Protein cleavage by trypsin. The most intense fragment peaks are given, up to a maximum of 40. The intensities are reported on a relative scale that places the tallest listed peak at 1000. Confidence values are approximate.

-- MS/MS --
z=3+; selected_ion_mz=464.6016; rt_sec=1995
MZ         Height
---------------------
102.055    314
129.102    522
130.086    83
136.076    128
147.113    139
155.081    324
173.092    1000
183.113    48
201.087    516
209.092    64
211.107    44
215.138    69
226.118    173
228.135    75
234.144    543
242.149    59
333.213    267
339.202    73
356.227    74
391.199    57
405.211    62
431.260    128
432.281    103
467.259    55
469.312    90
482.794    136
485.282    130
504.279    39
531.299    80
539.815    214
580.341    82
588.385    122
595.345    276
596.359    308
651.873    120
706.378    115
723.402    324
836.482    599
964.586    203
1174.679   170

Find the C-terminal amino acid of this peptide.
Lysine (K)

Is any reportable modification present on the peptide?
Modifications to report: none.

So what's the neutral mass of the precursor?
Evaluating 3 × (m/z − 1.00728) gives 1390.783 Da.

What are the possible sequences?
{"AELNKLQYVVSK": 0.99}

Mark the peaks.
immonium E: 102.055
y1-H2O+: 129.102
y1-NH3+: 130.086
immonium Y: 136.076
y1+: 147.113
a2+: 173.092
b2+: 201.087
LN internal: 228.135
y2+: 234.144
LQ internal: 242.149
y3+: 333.213
LNK internal: 356.227
QYV internal: 391.199
LQY internal: 405.211
y4+: 432.281
LNKL internal: 469.312
y8++: 482.794
LQYV internal: 504.279
y9-NH3++: 531.299
y9++: 539.815
y5+: 595.345
y10++: 596.359
y11-H2O++: 651.873
y6-NH3+: 706.378
y6+: 723.402
y7+: 836.482
y8+: 964.586
y10-NH3+: 1174.679

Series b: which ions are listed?
b2.

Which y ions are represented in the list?
y1, y2, y3, y4, y5, y6, y7, y8, y9 and y10.